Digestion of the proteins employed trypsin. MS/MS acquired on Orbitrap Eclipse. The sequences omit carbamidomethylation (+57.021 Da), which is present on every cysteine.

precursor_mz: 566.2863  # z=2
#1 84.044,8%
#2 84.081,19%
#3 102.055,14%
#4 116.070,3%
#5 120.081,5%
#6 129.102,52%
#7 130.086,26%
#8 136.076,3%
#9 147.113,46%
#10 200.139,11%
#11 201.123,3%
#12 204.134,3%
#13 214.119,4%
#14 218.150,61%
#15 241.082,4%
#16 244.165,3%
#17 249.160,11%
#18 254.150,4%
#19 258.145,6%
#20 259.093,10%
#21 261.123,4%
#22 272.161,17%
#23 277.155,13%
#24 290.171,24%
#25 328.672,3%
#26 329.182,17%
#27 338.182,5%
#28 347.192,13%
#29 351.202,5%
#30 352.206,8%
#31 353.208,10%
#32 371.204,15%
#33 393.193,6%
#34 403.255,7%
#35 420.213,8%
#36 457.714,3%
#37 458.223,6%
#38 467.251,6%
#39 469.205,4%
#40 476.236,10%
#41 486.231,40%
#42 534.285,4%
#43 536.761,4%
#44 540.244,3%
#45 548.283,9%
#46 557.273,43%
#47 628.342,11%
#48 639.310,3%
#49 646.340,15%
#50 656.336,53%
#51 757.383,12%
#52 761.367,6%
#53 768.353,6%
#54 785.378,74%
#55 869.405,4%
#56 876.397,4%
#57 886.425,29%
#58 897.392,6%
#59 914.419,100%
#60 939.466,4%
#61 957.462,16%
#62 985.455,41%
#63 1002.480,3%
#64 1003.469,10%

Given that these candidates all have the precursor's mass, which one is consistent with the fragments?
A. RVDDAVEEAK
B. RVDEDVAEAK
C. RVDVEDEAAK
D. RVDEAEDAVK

Candidate A, RVDDAVEEAK.

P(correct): 99%
Peak identities: {"914.419": "b8", "785.378": "b7", "218.150": "y2", "656.336": "b6", "129.102": "y1-H2O", "147.113": "y1", "557.273": "b5", "985.455": "b9", "486.231": "b4", "886.425": "a8", "130.086": "y1-NH3", "84.081": "imm. K-NH3", "329.182": "y3-H2O", "957.462": "a9", "646.340": "y6", "371.204": "b3", "102.055": "imm. E", "347.192": "y3", "757.383": "a7", "628.342": "a6", "200.139": "y2-H2O", "476.236": "y4", "259.093": "internal EE", "84.044": "imm. E-H2O", "761.367": "y7", "393.193": "b7²⁺", "897.392": "b8-NH3", "768.353": "b7-NH3", "458.223": "y4-H2O", "469.205": "b4-NH3", "876.397": "y8", "241.082": "internal EE-H2O", "328.672": "b6²⁺", "457.714": "b8²⁺", "639.310": "b6-NH3", "540.244": "b5-NH3", "201.123": "y2-NH3"}